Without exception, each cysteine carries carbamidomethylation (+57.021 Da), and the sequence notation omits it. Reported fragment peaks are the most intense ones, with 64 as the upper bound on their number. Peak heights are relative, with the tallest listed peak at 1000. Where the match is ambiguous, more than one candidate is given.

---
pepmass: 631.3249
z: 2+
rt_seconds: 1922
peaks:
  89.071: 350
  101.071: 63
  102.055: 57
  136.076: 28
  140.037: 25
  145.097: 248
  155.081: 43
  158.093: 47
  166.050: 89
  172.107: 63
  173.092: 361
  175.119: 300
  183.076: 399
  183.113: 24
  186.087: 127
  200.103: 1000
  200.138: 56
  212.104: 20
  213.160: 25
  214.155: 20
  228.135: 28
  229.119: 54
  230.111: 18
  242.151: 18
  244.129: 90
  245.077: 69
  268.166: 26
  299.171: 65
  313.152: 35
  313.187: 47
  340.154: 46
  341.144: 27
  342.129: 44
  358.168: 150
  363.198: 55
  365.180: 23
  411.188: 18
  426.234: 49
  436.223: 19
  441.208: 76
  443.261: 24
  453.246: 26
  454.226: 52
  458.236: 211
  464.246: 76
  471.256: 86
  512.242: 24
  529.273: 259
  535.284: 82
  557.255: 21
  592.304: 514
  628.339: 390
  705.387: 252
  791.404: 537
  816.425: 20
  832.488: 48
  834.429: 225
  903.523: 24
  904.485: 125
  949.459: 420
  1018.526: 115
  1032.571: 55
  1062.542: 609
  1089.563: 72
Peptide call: AQLDELGATSTR (high, 99%)
Modifications: none | Elemental formula: C51H88N16O21 | Calculated mass: 1260.6310 Da | Error: +3.4 ppm | Intensity explained: 52% | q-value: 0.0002 | Order not shown by the fragments: A1-Q2, S10-T11
Identified fragments: Q immonium 101.071, E immonium 102.055, y_1-NH3 158.093, a_2 172.107, y_1 175.119, b_2-NH3 183.076, b_2 200.103, internal GAT-H2O 212.104, internal QL-CO 214.155, internal LD 229.119, internal GAT 230.111, internal QL 242.151, internal DE 245.077, b_3 313.187, y_3 363.198, b_4-NH3 411.188, y_4 464.246, y_5 535.284, b_5 557.255, y_6 592.304, y_7 705.387, y_8-H2O 816.425, y_8 834.429, y_9 949.459, y_10 1062.542
Further peaks fit a co-eluting peptide: TAANLYVAPADR, 2+, precursor 631.33. Ions: b_2 173.092, b_3 244.129, y_4 458.236, b_5 471.256, y_5 529.273, y_6 628.339, y_7 791.404, y_8 904.485, y_9 1018.526, y_10 1089.563

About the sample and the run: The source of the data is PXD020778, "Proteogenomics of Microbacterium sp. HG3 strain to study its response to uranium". Sampled organism(s): Microbacterium sp. Experimental condition: strain: HG3. The protease here was trypsin. For these measurements the instrument was Q Exactive HF.